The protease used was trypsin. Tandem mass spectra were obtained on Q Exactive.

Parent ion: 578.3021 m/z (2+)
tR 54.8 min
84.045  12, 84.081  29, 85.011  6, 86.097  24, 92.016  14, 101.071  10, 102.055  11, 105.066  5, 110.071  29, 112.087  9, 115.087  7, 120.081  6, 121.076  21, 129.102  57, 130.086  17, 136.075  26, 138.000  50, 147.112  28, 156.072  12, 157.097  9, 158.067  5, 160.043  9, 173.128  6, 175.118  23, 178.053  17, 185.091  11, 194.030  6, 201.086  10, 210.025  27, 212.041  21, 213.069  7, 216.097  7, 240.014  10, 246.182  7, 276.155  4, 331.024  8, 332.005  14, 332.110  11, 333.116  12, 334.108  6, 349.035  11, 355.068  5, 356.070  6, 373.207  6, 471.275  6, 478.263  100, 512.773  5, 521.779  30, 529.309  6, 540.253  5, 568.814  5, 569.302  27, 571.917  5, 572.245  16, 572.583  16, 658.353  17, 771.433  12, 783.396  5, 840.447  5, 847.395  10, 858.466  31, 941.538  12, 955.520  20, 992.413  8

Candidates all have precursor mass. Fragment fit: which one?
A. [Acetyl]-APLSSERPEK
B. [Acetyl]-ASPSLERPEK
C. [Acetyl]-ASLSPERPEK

It's B: [Acetyl]-ASPSLERPEK.

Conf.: confident, 99%
Peak labels: y1 147.112, y2 276.155, y3 373.207, y4 529.309, y5 658.353, y6 771.433, y7 858.466, y8 955.520, y8^2 478.263, y9^2 521.779, b2 201.086, b7 783.396, y1-H2O 129.102, y1-NH3 130.086, y9-H2O^2 512.773, parent-H2O^2 569.302, immonium E-H2O 84.045, immonium K-NH3 84.081, immonium L/I 86.097, immonium E 102.055, immonium R-NH3 112.087